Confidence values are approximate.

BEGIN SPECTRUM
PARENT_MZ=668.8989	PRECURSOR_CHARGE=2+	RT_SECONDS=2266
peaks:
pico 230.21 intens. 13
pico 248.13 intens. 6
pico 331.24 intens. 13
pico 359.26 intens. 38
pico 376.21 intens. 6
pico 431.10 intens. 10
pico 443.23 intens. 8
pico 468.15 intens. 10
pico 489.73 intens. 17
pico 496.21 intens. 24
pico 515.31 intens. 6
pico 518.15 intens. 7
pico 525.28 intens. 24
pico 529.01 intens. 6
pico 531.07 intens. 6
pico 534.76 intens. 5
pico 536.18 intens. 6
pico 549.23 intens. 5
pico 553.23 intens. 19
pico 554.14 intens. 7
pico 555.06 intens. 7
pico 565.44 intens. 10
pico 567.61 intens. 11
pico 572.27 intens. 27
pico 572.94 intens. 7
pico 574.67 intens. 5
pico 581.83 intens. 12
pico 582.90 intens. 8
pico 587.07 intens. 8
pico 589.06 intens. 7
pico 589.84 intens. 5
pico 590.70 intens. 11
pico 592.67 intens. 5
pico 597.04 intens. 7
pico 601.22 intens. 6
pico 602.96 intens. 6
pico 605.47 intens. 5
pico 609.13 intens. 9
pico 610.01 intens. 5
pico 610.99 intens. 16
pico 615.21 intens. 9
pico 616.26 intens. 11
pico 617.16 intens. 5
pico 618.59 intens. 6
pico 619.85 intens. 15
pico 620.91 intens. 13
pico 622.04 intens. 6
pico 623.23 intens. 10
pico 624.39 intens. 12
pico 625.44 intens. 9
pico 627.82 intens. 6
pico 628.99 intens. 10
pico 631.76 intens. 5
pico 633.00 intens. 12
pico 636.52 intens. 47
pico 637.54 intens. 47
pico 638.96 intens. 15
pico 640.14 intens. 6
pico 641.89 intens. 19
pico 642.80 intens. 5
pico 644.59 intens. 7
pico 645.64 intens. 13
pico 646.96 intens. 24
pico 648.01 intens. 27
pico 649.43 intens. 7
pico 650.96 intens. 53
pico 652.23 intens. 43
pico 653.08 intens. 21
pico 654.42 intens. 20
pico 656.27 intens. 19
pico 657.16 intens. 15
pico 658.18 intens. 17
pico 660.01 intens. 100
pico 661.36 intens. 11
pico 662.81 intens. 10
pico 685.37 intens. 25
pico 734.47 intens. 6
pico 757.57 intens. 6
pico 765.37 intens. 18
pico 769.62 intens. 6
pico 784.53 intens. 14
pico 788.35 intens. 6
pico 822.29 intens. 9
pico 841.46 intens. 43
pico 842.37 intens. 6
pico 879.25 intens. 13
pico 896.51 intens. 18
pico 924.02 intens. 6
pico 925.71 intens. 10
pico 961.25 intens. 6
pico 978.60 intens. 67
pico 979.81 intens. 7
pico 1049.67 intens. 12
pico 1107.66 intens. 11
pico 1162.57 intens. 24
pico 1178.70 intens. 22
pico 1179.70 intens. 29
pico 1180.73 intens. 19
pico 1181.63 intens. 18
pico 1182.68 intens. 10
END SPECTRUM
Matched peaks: 515.31 y4 | 572.27 y5 | 685.37 y6 | 784.53 y7 | 841.46 y8 | 978.60 y9 | 489.73 y9^2 | 359.26 b1 | 496.21 b2 | 553.23 b3 | 652.23 b4 | 765.37 b5 | 1049.67 b8 | 1162.57 b9 | 331.24 a1 | 468.15 a2 | 525.28 a3 | 624.39 a4 | 660.01 prec-H2O^2 | 554.14 b3 M+1 | 653.08 b4 M+1 | 842.37 y8 M+1
Likeliest peptide: (tmt)-EHGVLGGK(ac)LR 0.99
Formula: C56[13C]4H102N17[15N]O16 | Precursor mass error: +0.5 ppm | Stretches of unproven order: G7-K8

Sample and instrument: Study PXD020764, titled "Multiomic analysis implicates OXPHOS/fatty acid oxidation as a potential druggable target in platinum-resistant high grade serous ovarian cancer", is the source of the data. This sample is of Homo sapiens origin. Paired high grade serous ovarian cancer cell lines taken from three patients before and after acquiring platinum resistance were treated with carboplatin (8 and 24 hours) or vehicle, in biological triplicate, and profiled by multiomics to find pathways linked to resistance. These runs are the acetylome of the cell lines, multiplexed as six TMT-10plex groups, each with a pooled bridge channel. The sample: material: cells; health: high grade serous ovarian cancer; extract: acetyl-lysine peptide enrichment (acetylome); multiplexed conditions: cell line pairs (platinum-sensitive and resistant), carboplatin 8 h, 24 h or vehicle, plus bridge channel. Proteins were proteolysed with trypsin. Setup: Orbitrap Fusion, CID. Low-resolution MS/MS; allow 0.5 m/z on fragment masses.